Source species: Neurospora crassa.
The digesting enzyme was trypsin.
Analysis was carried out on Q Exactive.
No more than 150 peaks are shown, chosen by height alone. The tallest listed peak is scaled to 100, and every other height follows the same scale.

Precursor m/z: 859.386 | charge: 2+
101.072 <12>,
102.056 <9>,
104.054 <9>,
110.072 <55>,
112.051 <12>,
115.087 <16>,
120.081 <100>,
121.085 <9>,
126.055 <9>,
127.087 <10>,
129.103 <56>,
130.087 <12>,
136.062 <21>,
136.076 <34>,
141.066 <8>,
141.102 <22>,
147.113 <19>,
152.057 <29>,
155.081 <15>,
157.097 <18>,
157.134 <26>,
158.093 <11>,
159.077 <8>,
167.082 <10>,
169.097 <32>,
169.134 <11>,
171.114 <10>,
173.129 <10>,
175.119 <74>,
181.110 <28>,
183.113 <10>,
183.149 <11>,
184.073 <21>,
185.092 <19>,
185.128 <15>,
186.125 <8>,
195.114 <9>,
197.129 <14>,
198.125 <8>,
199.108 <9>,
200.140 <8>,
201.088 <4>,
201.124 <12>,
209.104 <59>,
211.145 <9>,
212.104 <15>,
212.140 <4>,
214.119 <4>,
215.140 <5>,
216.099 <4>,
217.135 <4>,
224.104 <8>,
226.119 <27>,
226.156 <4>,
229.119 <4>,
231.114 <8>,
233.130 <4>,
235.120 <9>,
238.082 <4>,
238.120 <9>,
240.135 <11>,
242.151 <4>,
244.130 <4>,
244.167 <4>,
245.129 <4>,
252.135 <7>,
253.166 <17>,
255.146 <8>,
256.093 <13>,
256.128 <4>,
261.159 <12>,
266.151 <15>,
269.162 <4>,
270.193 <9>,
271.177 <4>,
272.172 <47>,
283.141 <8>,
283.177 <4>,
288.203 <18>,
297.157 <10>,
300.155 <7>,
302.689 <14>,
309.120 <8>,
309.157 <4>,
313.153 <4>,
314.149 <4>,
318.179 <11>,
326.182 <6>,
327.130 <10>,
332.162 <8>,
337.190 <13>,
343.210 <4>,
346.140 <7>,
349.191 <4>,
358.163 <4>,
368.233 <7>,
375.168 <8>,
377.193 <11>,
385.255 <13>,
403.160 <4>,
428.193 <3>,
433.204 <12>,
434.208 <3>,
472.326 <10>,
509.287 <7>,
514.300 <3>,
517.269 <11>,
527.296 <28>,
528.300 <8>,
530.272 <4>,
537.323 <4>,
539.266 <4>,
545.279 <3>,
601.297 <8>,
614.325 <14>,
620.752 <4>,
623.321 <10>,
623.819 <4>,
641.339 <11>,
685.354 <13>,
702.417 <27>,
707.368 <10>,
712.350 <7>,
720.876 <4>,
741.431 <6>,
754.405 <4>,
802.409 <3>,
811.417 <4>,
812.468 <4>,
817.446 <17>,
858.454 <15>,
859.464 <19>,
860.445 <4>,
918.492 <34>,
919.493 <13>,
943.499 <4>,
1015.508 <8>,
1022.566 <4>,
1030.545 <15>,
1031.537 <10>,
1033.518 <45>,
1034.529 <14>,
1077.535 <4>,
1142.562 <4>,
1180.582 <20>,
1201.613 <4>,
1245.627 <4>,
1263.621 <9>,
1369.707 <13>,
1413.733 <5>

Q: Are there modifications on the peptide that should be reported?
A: Affirmative: phosphorylation on T5.

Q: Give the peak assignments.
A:
- y1 +R, 175.119
- y2 +I, 288.203
- y4 +AI, 472.326
- y6 +TE, 702.417
- y7 +D, 817.446
- y8 +T, 918.492
- y9 +D, 1033.518
- y9++, 517.269
- y10 +F, 1180.582
- b2 +IA, 185.128
- b3 +D, 300.155
- y1-NH3, 158.093
- y2-H2O, 270.193
- y2-NH3, 271.177
- y9-H2O, 1015.508
- y11-H3PO4, 1263.621
- a2, 157.134
- imm. E, 102.056
- imm. F, 120.081
- imm. F M+1, 121.085
- y8 M+1, 919.493
- y9 M+1, 1034.529

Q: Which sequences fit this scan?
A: IADGT(+79.97)FDTDTEAIIR
Probability: 0.99

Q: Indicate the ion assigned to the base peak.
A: Peak m/z 120.081 -> imm. F: the immonium ion of phenylalanine.

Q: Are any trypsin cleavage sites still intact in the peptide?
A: Missed sites: 0.

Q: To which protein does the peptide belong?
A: Microtubule associated protein (NCU02411, Q7S473), residues 1250 to 1264.

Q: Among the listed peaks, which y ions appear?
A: y1, y2, y4, y6, y7, y8, y9 and y10.